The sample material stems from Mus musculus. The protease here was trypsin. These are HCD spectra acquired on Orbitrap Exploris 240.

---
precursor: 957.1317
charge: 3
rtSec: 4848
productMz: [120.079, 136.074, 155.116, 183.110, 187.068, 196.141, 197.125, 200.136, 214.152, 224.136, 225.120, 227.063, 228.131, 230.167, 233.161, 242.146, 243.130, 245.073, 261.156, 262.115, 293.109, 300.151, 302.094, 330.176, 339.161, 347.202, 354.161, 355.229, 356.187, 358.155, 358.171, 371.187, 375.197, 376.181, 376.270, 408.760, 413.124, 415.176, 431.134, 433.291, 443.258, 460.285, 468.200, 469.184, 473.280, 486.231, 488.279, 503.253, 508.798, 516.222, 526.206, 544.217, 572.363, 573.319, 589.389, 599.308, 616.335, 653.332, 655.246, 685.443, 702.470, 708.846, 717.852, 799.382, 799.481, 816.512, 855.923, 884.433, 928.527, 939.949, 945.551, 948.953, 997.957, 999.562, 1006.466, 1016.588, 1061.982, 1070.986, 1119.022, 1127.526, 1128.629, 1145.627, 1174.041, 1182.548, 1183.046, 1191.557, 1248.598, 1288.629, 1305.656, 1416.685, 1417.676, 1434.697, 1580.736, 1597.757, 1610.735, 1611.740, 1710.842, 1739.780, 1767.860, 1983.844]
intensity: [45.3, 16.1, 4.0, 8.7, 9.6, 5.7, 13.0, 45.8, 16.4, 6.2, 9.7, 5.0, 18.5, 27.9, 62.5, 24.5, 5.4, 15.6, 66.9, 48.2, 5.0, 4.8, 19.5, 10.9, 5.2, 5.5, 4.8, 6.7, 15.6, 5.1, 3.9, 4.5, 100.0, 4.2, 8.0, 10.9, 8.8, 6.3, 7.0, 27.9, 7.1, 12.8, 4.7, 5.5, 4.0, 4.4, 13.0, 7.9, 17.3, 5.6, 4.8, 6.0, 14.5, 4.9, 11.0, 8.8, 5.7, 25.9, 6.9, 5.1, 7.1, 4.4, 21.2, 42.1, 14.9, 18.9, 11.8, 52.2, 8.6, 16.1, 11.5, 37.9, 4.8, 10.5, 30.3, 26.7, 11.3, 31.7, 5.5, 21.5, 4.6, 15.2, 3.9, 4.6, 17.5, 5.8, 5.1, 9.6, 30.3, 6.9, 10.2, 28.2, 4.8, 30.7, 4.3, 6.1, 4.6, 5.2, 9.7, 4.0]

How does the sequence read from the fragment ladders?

The precursor at m/z 957.1317 with charge 3+ has a neutral mass of 2868.373 Da.

Series: y; read from: C-terminus; start: water plus a proton (19.018):
y1 376.270: +357.252 = K(+229.16)
y2 433.291: +57.021 = G
y3 589.389: +156.098 = R
y4 702.470: +113.081 = L/I
y5 816.512: +114.042 = N
y6 945.551: +129.039 = E
y7 1016.588: +71.037 = A
y8 1145.627: +129.039 = E
y9 1305.656: +160.029 = C(+57.02)
y10 1434.697: +129.041 = E
y11 1597.757: +163.060 = Y
y12 1710.842: +113.085 = L/I
y13 1767.860: +57.018 = G
Interval from the last y ion to the full peptide (MH+): 1101.52 = residues not identified by this step

For the b series, read from the N-terminus and start from a proton (1.007):
b2 261.156: +260.149 = a gap (could be F + L/I, in either order)
b3 375.197: +114.041 = N
b4 488.279: +113.082 = L/I
b5 616.335: +128.056 = Q

The complement of y 1767.860 lies 486.19 from b 616.335: residues not identified by this step

Combined: [260.149 Da]NLQ[486.19 Da]GLYEC(+57.02)EAENLRGK(+229.16). These steps give only the mass of each gap. Any L could be I.

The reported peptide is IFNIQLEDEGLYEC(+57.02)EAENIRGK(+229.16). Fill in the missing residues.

IF weighs 260.152, for the gap of 260.149.
LEDE weighs 486.196, for the gap of 486.19.
Total: 2868.417 Da calculated, 2868.373 Da from the precursor.

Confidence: almost certain
Fragment matches:
  376.270 y1+
  433.291 y2+
  589.389 y3+
  702.470 y4+
  816.512 y5+
  408.760 y5++
  945.551 y6+
  473.280 y6++
  1016.588 y7+
  508.798 y7++
  1145.627 y8+
  573.319 y8++
  1305.656 y9+
  653.332 y9++
  1434.697 y10+
  717.852 y10++
  1597.757 y11+
  799.382 y11++
  1710.842 y12+
  855.923 y12++
  1767.860 y13+
  884.433 y13++
  948.953 y14++
  1006.466 y15++
  1070.986 y16++
  1127.526 y17++
  1191.557 y18++
  261.156 b2+
  375.197 b3+
  488.279 b4+
  616.335 b5+
  572.363 y3-NH3+
  685.443 y4-NH3+
  799.481 y5-NH3+
  928.527 y6-NH3+
  999.562 y7-NH3+
  1288.629 y9-NH3+
  1416.685 y10-H2O+
  708.846 y10-H2O++
  1580.736 y11-NH3+
  939.949 y14-H2O++
  997.957 y15-NH3++
  1061.982 y16-H2O++
  1119.022 y17-NH3++
  1182.548 y18-H2O++
  1183.046 y18-NH3++
  358.171 b3-NH3+
  599.308 b5-NH3+
  1417.676 b12-H2O+
  233.161 a2+
  347.202 a3+
  460.285 a4+
  187.068 internal EG
  200.136 internal NI-CO
  214.152 internal IQ-CO
  225.120 internal LE-H2O
  227.063 internal ED-H2O
  228.131 internal NI
  242.146 internal IQ
  243.130 internal LE
  245.073 internal ED
  262.115 internal FN
  293.109 internal YE
  300.151 internal EGL
  302.094 internal DEG
  355.229 internal IQL
  356.187 internal NIQ
  358.155 internal LED
  371.187 internal QLE
  415.176 internal DEGL
  431.134 internal EDEG
  503.253 internal FNIQ
  120.079 immonium F
  136.074 immonium Y
  230.167 intact tag